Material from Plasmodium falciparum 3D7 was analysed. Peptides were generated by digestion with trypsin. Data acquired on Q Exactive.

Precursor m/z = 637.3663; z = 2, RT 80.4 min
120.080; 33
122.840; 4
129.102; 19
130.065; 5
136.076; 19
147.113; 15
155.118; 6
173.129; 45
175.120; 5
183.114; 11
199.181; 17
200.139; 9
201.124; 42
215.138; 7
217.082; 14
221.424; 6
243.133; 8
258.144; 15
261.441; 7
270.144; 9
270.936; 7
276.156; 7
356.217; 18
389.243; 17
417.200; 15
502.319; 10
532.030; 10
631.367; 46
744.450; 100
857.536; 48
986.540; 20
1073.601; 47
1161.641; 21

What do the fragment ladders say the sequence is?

The precursor ion (m/z 637.3663, charge 2+) has a neutral mass of 1272.718 Da.

y ions in order from the C-terminus, measured from water plus a proton (19.018):
y1 147.113: +128.095 = K
y2 276.156: +129.043 = E
y3 389.243: +113.087 = L/I
y4 502.319: +113.076 = L/I
y5 631.367: +129.048 = E
y6 744.450: +113.083 = L/I
y7 857.536: +113.086 = L/I
y9 1073.601: +216.065 = perhaps D + T, or E + S (order unknown)
From: last y ion; to: whole peptide (MH+); difference: 200.12 = perhaps L/I + S, or T + V (order unknown)

b ions: N-terminus first, starting mass one proton (1.007):
b2 201.124: +200.117 = perhaps L/I + S, or T + V (order unknown)
b4 417.200: +216.076 = perhaps D + T, or E + S (order unknown)

Combined: (200.117 Da)(216.076 Da)LLELLEK. These steps give only the mass of each gap. Any L could be I.

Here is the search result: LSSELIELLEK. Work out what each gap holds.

LS accounts for the 200.117 gap (calc. 200.116).
SE accounts for the 216.076 gap (calc. 216.075).
Whole peptide: calculated 1272.718 Da, measured 1272.718.

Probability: 99%
Annotation: 129.102 [y1-H2O], 147.113 [y1], 173.129 [a2], 183.114 [b2-H2O], 201.124 [b2], 215.138 [int EL-CO], 217.082 [int SE], 243.133 [int EL], 258.144 [y2-H2O], 270.144 [b3-H2O], 276.156 [y2], 356.217 [int ELI], 389.243 [y3], 417.200 [b4], 502.319 [y4], 631.367 [y5], 744.450 [y6], 857.536 [y7], 1073.601 [y9]